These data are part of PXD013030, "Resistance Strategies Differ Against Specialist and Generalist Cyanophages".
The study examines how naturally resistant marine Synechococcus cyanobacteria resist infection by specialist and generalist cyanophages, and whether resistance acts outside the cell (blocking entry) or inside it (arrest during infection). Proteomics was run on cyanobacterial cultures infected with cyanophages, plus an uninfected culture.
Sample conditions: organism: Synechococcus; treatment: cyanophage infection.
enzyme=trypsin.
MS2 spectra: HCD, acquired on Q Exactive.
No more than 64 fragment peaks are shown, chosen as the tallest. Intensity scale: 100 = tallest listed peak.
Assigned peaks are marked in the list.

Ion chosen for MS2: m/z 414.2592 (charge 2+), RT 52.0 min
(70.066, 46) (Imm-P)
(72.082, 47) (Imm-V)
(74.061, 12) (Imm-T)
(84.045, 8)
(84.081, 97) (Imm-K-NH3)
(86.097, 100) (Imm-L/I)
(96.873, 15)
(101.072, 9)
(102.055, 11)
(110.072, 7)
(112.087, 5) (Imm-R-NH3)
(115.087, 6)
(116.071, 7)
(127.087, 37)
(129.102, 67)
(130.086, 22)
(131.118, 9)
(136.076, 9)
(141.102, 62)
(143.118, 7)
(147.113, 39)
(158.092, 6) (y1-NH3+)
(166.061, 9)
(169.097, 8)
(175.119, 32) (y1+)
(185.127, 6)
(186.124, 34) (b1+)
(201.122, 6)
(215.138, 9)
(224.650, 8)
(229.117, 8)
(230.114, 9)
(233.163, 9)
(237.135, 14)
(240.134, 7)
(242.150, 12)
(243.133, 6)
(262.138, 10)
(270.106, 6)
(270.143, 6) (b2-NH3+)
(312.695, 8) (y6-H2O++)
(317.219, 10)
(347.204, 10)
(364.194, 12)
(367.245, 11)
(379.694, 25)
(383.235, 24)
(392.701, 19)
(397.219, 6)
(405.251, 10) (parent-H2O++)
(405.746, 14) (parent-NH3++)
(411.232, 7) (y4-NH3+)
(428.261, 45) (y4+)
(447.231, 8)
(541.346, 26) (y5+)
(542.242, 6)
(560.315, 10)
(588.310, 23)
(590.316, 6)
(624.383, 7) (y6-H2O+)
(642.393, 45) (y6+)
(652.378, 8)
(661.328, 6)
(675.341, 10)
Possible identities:
  (+57.02)-KTIPGVR - 0.50
  K(+57.02)TIPGVR - 0.40
Same sequence; the site is what is uncertain.
Neutral mass: 826.504 Da